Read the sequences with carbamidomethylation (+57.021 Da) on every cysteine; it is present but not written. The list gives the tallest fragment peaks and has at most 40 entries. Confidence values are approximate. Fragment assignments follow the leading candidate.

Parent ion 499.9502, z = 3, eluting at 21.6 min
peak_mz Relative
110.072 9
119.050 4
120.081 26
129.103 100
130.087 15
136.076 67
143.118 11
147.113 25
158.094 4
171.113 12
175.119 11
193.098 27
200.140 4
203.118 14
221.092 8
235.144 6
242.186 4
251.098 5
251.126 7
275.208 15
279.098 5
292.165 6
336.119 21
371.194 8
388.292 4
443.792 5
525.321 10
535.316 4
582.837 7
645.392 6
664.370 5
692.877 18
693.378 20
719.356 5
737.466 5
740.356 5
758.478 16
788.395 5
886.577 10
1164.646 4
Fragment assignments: y1 +K at 147.11, y2 +K at 275.21, y3 +I at 388.29, y5 +EQ at 645.39, y6 +L at 758.48, y7 +K at 886.58, y7(2+) at 443.79, y8(2+) +Y at 525.32, y9(2+) +D at 582.84, y10(2+) +Y at 664.37, y11(2+) +G at 692.88, b2 +IG at 171.11, b6 at 740.36, y1-H2O at 129.10, y1-NH3 at 130.09, a2 at 143.12, int GY-CO at 193.10, int GY at 221.09, int KL at 242.19, int YD at 279.10, int YK at 292.17, int GYD at 336.12, int LEQ at 371.19, imm Y at 136.08, y11(2+) 13C at 693.38
Peptide: IGYDYKLEQIKK, near certain, 99%
Molecular formula: C70H112N16O20
Share of listed intensity explained: 79%
Bond coverage: 10 of 11
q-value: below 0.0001
Species: Mus musculus
Order not shown by the fragments: E8-Q9

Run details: The sample was obtained from Mus musculus. The sample: strain: GAN-KP gastric cancer cells; material: extracellular vesicles from conditioned medium. Protein digestion was performed with trypsin. Note that the instrument was Q Exactive.